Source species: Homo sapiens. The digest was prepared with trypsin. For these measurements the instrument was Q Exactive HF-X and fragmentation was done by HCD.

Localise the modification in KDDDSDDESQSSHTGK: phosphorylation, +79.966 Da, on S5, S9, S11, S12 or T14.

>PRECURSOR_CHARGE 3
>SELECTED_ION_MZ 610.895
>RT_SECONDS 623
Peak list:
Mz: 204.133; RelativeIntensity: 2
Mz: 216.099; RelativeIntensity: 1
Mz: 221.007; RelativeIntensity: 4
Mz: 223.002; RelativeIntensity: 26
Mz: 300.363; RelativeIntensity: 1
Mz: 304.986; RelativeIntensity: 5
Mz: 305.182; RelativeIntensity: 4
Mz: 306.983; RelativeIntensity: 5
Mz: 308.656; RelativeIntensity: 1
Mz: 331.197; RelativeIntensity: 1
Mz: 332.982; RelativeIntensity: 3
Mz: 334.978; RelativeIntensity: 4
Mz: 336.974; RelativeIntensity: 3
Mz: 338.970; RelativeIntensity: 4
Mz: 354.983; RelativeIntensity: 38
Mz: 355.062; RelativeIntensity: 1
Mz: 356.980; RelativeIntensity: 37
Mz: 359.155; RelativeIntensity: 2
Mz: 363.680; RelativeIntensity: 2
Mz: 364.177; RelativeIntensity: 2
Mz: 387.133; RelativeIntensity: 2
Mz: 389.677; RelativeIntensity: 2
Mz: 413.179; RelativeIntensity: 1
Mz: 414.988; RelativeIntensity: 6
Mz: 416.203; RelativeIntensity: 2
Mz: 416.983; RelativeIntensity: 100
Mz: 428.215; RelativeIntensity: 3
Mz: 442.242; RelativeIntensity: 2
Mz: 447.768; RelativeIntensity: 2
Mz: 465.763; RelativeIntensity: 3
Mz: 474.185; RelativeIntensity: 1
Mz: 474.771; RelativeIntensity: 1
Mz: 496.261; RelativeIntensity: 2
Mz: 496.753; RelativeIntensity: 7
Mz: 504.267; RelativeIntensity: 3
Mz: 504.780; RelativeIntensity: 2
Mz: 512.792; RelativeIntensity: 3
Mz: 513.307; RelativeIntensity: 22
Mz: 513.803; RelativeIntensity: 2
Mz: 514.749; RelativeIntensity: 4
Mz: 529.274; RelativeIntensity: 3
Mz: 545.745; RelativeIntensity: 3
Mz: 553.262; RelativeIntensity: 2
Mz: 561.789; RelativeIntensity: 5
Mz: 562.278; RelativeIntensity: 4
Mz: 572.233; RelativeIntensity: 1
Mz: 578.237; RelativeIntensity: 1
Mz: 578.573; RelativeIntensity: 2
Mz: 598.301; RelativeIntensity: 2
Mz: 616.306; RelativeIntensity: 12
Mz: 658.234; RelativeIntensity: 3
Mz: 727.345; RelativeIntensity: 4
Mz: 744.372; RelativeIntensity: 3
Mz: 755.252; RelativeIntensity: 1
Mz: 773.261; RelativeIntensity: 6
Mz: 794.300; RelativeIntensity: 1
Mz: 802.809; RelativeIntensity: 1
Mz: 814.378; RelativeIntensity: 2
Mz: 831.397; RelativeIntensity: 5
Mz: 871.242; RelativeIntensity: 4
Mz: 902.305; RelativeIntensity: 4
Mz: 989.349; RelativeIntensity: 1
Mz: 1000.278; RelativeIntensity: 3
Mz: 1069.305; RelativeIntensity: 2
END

Fits S5, not S9: y8 at 831.397, b7 at 871.242 and b8 at 1000.278. Take y6 at 616.306, y8 at 831.397 and b7 at 871.242: this evidence fits S5 and not S11. For y6 at 616.306, y8 at 831.397 and b7 at 871.242, S5 gives a match and placement on S12 gives none. The position is S5, as in KDDDS(+79.97)DDESQSSHTGK.

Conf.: 99%
Peak identities: y2 at 204.13, y3 at 305.18, y6^2 at 308.66, b3 at 359.16, y7-H2O^2 at 363.68, y7-NH3^2 at 364.18, b7-H3PO4^2 at 387.13, y8^2 at 416.20, y4 at 442.24, b4 at 474.19, y5 at 529.27, precursor-H3PO4^3 at 578.24, precursor-H3PO4^3+i at 578.57, y6-H2O at 598.30, y6 at 616.31, b6-H3PO4 at 658.23, y7-NH3 at 727.35, y7 at 744.37, b7-H3PO4 at 773.26, y15-H3PO4^2 at 802.81, y8-NH3 at 814.38, y8 at 831.40, b7 at 871.24, b8-H3PO4 at 902.31, b8 at 1000.28, b9-H2O at 1069.31